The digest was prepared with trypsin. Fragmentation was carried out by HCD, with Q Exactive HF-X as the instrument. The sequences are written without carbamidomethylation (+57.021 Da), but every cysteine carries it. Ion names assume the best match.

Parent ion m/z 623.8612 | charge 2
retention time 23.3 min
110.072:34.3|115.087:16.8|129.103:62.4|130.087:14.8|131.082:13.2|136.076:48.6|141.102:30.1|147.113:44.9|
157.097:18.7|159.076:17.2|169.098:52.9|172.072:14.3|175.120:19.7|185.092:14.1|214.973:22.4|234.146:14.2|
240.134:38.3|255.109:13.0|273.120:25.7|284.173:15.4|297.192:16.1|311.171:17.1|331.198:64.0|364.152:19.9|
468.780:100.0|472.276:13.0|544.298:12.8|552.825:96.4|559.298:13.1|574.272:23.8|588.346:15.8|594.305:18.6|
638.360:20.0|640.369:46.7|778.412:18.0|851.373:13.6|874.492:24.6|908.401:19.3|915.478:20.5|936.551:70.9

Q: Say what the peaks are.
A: 147.113 -> y1 +K; 472.276 -> y4 +PVE; 640.369 -> y6 +PA; 936.551 -> y9 +PAK; 468.780 -> y9 2+; 552.825 -> y11 2+ +PA; 588.346 -> y12 2+ +A; 240.134 -> b3 +AAP; 311.171 -> b4 +A; 129.103 -> y1-H2O; 130.087 -> y1-NH3; 115.087 -> a2; 141.102 -> int AP-CO; 169.098 -> int AP; 297.192 -> int PAK

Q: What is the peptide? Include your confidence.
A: AAPAPAKPAPVEK (confident)

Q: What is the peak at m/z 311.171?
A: Ion: b4. m/z: 311.171. Corresponds to the first 4 residues (AAPA), charge 1+.